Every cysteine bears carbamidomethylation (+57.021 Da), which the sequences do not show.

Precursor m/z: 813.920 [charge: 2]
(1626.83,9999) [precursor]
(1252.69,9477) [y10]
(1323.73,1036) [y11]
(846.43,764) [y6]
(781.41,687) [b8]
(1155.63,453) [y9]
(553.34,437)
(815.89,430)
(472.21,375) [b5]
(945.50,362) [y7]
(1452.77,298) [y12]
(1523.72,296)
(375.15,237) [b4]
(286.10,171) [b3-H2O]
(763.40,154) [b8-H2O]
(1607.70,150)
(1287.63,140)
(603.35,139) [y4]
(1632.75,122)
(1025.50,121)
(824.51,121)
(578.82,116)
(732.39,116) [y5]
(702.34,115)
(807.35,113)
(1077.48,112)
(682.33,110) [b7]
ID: SSEAPPLVNEDVK(hib)R
Reliability: 90%
Lower-ranked matches: -
Modified residues: hydroxyisobutyrylation on K13; Formula: C69H115N19O26; Bonds covered: 8 of 13; Protein's organism: Mus musculus; Peptide ends: one end was not made by the enzyme; Residues whose order the peaks leave open: P6-L7, D11-R14

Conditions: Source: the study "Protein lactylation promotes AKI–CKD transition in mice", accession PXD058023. Derived from Mus musculus. Experimental condition: material: kidney. Protease for the digest: trypsin. Instrument | timsTOF Pro. Multiply charged fragments may be listed at their singly charged m/z, since the data were charge-deconvoluted.